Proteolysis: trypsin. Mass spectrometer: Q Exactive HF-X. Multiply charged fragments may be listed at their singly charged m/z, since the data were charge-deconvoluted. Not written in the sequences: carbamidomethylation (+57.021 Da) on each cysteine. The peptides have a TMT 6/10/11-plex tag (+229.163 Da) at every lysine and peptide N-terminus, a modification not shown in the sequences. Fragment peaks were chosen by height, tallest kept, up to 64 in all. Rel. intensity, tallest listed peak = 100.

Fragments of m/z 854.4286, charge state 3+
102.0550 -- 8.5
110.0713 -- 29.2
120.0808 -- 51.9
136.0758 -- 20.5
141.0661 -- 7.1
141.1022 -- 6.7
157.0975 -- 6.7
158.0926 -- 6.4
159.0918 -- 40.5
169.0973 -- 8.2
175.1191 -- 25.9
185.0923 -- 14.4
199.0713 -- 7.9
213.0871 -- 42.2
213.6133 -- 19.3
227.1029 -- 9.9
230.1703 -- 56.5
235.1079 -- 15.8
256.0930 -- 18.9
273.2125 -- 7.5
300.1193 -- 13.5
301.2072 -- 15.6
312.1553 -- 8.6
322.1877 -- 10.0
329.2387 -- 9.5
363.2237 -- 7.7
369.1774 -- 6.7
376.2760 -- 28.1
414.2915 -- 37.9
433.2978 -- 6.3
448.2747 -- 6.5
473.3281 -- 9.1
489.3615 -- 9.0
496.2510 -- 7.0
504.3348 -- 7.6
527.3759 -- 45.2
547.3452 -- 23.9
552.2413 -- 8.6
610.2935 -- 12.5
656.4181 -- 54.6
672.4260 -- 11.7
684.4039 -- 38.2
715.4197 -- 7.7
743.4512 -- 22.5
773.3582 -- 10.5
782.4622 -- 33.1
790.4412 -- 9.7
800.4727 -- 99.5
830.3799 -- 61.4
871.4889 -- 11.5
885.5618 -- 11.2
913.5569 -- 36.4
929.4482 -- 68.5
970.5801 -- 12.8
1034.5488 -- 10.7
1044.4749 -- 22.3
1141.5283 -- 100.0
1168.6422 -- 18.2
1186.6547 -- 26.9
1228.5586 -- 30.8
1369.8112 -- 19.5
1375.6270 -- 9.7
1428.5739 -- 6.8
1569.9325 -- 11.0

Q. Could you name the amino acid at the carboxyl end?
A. It is arginine (R).

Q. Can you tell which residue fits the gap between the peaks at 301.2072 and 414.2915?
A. A gap of 113.0843 fits leucine or isoleucine (L/I), residue mass 113.0841.

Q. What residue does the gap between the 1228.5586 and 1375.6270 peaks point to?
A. Difference 147.0684, in line with phenylalanine (F) (residue mass 147.0684).

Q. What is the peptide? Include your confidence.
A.
#1 ALIESGLGTDFSPDVGYNGYTR (99%)

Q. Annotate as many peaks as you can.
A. 102.0550 is E immonium, 120.0808 is F immonium, 136.0758 is Y immonium, 157.0975 is internal VG, 158.0926 is y1-NH3, 175.1191 is y1, 185.0923 is internal SP, 213.0871 is internal PD, 230.1703 is whole tag, 235.1079 is internal FS, 273.2125 is a1, 300.1193 is internal SPD, 301.2072 is b1, 312.1553 is internal PDV, 369.1774 is internal PDVG, 414.2915 is b2, 496.2510 is y4, 527.3759 is b3, 610.2935 is y5, 656.4181 is b4, 743.4512 is b5, 773.3582 is y6, 782.4622 is b6-H2O, 800.4727 is b6, 830.3799 is y7, 885.5618 is a7, 913.5569 is b7, 929.4482 is y8, 970.5801 is b8, 1044.4749 is y9, 1141.5283 is y10, 1168.6422 is b10-H2O, 1186.6547 is b10, 1228.5586 is y11, 1375.6270 is y12

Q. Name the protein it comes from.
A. Presequence protease, mitochondrial (PITRM1, Q5JRX3), residues 364 to 385.

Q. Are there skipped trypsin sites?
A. No.

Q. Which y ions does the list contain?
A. y1, y4, y5, y6, y7, y8, y9, y10, y11 and y12.

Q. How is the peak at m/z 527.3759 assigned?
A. m/z 527.3759 is assigned as b3, that is, the first 3 residues (ALI), charge 1+.